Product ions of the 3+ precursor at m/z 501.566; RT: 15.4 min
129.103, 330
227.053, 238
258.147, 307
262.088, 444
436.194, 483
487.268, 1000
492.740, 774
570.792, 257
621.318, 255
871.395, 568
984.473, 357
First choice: TC[Carbamidomethyl]TGVLC[Carbamidomethyl]SHPQSR
Certainty: probable, 90%
Formula: C59H99N21O21S2 | Monoisotopic mass: 1501.6766 Da | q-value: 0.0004 | Species: Arabidopsis thaliana | Observed mass: 1501.676 Da | Residues whose order the peaks leave open: T1-C2, G4-V5, C7-H9, P10-R13
Fragment matches: 487.27 -> y4, 871.40 -> y7, 436.19 -> y7^2+, 984.47 -> y8, 492.74 -> y8^2+, 570.79 -> y10^2+, 621.32 -> y11^2+, 262.09 -> b2, 258.15 -> int TGV

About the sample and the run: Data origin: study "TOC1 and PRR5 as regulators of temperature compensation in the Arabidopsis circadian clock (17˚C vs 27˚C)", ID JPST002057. The sample was sourced from Arabidopsis thaliana. Proteins were proteolysed with trypsin. Instrument used: Orbitrap Exploris 480. Fragmentation used: HCD.